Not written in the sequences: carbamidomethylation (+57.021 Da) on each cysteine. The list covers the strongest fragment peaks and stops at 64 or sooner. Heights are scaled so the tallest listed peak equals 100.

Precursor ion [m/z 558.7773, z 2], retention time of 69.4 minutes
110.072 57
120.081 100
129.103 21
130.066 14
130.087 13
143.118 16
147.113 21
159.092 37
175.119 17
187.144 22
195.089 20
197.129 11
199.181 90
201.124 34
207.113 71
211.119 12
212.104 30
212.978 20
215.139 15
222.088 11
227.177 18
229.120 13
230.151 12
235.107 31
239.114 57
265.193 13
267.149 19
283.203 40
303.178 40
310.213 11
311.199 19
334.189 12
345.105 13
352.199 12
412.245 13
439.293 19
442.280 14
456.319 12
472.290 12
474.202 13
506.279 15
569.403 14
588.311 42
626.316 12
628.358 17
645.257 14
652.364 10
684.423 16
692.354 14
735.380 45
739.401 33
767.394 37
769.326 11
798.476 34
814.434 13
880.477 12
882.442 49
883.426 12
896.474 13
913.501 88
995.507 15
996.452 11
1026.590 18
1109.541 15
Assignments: 175.119 is y1, 303.178 is y2, 588.311 is y5, 735.380 is y6, 882.442 is y7, 235.107 is b2, 207.113 is a2, 120.081 is imm. F
Suggested sequence: SFFFGIDQR, near certain
PTMs: none | Molecular formula: C53H73N13O14 | Theoretical neutral mass: 1115.5400 Da | Error: +0.0 ppm | Share of listed intensity explained: 25% | Species: Danio rerio | Observed mass: 1115.540 Da | Residues whose order the peaks leave open: S1-F2, G5-D7

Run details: Sample source (organism): Danio rerio. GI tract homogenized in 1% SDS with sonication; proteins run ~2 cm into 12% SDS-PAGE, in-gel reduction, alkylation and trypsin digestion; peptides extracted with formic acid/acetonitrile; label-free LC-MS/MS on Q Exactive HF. Sample details: material: gastrointestinal tract. Enzyme: trypsin. The instrument in this experiment was Q Exactive HF; ions were fragmented by HCD.